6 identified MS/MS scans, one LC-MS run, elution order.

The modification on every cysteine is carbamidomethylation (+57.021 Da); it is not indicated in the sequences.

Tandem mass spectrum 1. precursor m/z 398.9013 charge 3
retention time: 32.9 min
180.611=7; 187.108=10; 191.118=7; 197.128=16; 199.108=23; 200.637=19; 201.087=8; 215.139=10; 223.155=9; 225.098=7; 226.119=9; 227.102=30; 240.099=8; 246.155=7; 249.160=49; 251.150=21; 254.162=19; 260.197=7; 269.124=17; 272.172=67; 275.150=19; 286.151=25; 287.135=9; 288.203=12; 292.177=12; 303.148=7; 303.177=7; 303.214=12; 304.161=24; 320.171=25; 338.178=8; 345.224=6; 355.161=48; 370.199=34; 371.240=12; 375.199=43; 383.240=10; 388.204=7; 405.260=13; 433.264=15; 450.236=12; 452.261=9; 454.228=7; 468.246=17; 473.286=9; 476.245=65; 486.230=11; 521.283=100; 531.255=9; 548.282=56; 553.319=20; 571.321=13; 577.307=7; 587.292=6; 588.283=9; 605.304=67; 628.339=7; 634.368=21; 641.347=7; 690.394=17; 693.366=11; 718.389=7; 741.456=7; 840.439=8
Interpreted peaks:
303.214  y2 +RK
200.637  y3++ +P
741.456  y6 +LLD
371.240  y6++
197.128  b2 +VP
454.228  b4 +EQ
383.240  y3-NH3
Assignment: VPEQLLDPRK (fairly confident)
Explained intensity: 7%
Neutral mass: 1193.682 Da

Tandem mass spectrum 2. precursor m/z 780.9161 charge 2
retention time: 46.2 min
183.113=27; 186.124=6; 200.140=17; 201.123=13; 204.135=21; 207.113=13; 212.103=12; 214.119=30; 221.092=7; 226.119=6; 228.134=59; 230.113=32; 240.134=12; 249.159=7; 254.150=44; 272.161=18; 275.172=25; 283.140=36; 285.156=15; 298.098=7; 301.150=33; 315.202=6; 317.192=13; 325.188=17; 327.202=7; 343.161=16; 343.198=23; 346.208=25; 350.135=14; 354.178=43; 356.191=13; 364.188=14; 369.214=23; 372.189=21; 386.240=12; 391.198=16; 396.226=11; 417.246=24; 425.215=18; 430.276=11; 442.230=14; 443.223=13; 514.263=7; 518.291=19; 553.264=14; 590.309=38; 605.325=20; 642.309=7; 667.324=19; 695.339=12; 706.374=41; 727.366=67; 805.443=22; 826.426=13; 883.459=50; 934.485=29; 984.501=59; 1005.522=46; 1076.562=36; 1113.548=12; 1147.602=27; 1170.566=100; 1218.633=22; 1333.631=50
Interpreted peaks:
204.135  y2 +GK
275.172  y3 +A
346.208  y4 +A
417.246  y5 +A
518.291  y6 +T
605.325  y7 +S
706.374  y8 +T
805.443  y9 +V
934.485  y10 +E
1005.522  y11 +A
1076.562  y12 +A
1147.602  y13 +A
1218.633  y14 +A
201.123  b2 +LS
272.161  b3 +A
343.198  b4 +A
186.124  y2-H2O
183.113  b2-H2O
254.150  b3-H2O
325.188  b4-H2O
396.226  b5-H2O
315.202  a4
212.103  SAA-H2O internal
214.119  AAA internal
230.113  SAA internal
285.156  AAAA internal
301.150  SAAA internal
343.161  AAAE internal
Assignment: LSAAAAAAEVTSTAAAGK (confident)
Explained intensity: 44%
Taxon: Leishmania mexicana
Neutral mass: 1559.818 Da

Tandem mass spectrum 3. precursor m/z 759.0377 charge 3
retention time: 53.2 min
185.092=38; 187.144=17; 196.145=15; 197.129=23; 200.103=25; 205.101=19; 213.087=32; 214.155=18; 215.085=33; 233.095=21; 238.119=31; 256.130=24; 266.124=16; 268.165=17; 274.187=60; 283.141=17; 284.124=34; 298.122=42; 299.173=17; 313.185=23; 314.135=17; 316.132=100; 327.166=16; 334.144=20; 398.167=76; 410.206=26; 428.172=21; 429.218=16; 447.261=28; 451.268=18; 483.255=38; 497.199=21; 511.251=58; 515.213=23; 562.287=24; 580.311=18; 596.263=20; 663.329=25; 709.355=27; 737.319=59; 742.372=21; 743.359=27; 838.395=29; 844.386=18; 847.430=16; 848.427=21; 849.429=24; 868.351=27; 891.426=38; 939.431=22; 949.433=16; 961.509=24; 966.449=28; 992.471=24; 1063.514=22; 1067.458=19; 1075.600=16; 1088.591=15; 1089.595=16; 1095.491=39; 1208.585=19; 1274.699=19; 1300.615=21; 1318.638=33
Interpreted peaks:
447.261  y4
562.287  y5 +D
663.329  y6 +T
891.426  y8 +MP
992.471  y9 +T
1063.514  y10 +A
1318.638  y13 +PSA
233.095  b2 +MT
334.144  b3 +T
844.386  b8
742.372  y7-H2O
743.359  y7-NH3
1300.615  y13-H2O
215.085  b2-H2O
316.132  b3-H2O
429.218  b4-H2O
205.101  a2
238.119  PSA-H2O internal
256.130  PSA internal
284.124  PDA internal
299.173  ANL internal
314.135  PTD internal
327.166  PSAA internal
398.167  PDAN internal
511.251  PDANL internal
515.213  PTDNS internal
Assignment: MTTLPDANLPSAATMPTDNSVK (fairly confident)
Explained intensity: 45%
Taxon: Leishmania mexicana
Neutral mass: 2274.091 Da

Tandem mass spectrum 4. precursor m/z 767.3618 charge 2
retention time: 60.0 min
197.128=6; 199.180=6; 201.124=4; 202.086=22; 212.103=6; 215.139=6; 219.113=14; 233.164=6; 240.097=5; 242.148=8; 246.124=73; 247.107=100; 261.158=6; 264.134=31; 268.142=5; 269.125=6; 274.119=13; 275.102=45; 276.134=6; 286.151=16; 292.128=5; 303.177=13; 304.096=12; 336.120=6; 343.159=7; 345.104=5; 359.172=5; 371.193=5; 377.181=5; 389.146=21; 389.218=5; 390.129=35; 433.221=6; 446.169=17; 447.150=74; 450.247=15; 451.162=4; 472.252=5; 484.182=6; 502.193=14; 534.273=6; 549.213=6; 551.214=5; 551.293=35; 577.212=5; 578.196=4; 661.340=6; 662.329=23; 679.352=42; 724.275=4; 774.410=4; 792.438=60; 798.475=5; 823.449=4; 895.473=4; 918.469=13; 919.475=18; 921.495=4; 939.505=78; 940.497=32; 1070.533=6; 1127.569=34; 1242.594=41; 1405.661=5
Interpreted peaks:
303.177  y2 +QR
450.247  y3 +F
551.293  y4 +T
679.352  y5 +Q
792.438  y6 +L
939.505  y7 +F
1070.533  y8 +M
1127.569  y9 +G
1242.594  y10 +D
1405.661  y11 +Y
292.128  b2 +QY
286.151  y2-NH3
433.221  y3-NH3
534.273  y4-NH3
661.340  y5-H2O
662.329  y5-NH3
921.495  y7-H2O
274.119  b2-H2O
275.102  b2-NH3
389.146  b3-H2O
390.129  b3-NH3
446.169  b4-H2O
447.150  b4-NH3
577.212  b5-H2O
578.196  b5-NH3
724.275  b6-H2O
264.134  a2
233.164  FL-CO internal
242.148  LQ internal
261.158  FL internal
276.134  FQ internal
304.096  DGM internal
336.120  YDG internal
359.172  QTF-H2O internal
377.181  QTF internal
389.218  FLQ internal
451.162  DGMF internal
Assignment: QYDGMFLQTFQR (confident)
Explained intensity: 65%
Taxon: Leishmania mexicana
Neutral mass: 1532.709 Da

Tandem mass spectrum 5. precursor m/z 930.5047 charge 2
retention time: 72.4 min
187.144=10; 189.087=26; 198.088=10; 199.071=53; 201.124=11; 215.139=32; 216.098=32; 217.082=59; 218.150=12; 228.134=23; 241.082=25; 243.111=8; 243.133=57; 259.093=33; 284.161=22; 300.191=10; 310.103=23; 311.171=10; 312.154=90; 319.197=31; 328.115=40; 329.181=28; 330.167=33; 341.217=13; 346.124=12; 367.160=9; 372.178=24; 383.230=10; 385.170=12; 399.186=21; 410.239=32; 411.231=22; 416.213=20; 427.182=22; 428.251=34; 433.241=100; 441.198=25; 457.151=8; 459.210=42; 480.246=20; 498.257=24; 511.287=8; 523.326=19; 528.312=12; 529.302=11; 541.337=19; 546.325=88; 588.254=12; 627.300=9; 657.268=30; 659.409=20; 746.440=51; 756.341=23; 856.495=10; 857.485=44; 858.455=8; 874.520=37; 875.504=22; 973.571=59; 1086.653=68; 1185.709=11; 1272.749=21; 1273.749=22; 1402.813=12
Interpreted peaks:
218.150  y2 +AK
319.197  y3 +T
433.241  y4 +N
546.325  y5 +I
659.409  y6 +I
746.440  y7 +S
973.571  y9 +VQ
1086.653  y10 +L
1272.749  y12 +SV
217.082  b2 +DT
330.167  b3 +L
459.210  b4 +E
588.254  b5 +E
201.124  y2-NH3
416.213  y4-NH3
528.312  y5-H2O
529.302  y5-NH3
856.495  y8-H2O
199.071  b2-H2O
312.154  b3-H2O
441.198  b4-H2O
657.268  b6-H2O
756.341  b7-H2O
189.087  a2
187.144  TL-CO internal
198.088  QS-H2O internal
215.139  TL internal
216.098  QS internal
228.134  VQ internal
241.082  EE-H2O internal
243.133  LE internal
259.093  EE internal
300.191  SVL internal
311.171  QSI-H2O internal
328.115  EES-H2O internal
329.181  QSI internal
341.217  LVQ internal
346.124  EES internal
372.178  LEE internal
428.251  LVQS internal
1273.749  y12 isotope
Assignment: DTLEESVLVQSIINTAK (confident)
Explained intensity: 76%
Neutral mass: 1858.995 Da

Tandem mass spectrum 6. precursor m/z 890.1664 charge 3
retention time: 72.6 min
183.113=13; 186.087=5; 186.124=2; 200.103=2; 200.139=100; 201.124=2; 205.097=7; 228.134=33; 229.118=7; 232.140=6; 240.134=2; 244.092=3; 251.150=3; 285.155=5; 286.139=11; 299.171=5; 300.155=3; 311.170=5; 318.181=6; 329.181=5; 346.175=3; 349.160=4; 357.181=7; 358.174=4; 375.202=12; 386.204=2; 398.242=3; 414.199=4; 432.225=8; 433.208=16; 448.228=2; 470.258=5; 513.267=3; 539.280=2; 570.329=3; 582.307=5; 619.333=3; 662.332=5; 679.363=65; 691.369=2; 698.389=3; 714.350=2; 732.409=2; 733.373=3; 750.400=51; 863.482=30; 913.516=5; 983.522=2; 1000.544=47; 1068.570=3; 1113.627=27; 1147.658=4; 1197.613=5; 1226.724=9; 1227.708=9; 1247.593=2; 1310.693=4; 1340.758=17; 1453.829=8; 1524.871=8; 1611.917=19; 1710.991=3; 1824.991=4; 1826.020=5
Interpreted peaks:
232.140  y2 +GR
582.307  y6
679.363  y7 +P
750.400  y8 +A
863.482  y9 +L
1000.544  y10 +H
1113.627  y11 +L
1226.724  y12 +L
1340.758  y13 +N
1453.829  y14 +L
1524.871  y15 +A
1611.917  y16 +S
1710.991  y17 +V
228.134  b2 +NI
375.202  b3 +F
432.225  b4 +G
662.332  y7-NH3
733.373  y8-NH3
983.522  y10-NH3
358.174  b3-NH3
1197.613  b12-H2O
1310.693  b13-H2O
200.139  a2
186.087  AN internal
201.124  LD-CO internal
205.097  FG internal
229.118  LD internal
251.150  LH internal
285.155  ANV internal
286.139  GLD internal
299.171  LAN internal
300.155  DLA internal
318.181  IFG internal
349.160  PGGH internal
386.204  SALN internal
398.242  LANV internal
414.199  DLAN internal
433.208  FGLD internal
448.228  PGGHV internal
Assignment: NIFGLDLANVSALNLLHLAPGGHVGR (confident)
Explained intensity: 85%
Neutral mass: 2667.477 Da

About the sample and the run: Organism: Leishmania mexicana MHOM/GT/2001/U1103. Sample conditions: strain: MHOM/GT/2001/U1103 Cas9 T7; material: flagellar skeletons (axonemes) of promastigotes; genotype: parental (Cas9 T7); extract: detergent- and salt-insoluble flagellar skeleton fraction. Enzymatic digestion was performed using trypsin. Spectra were acquired by HCD fragmentation; the instrument was Q Exactive.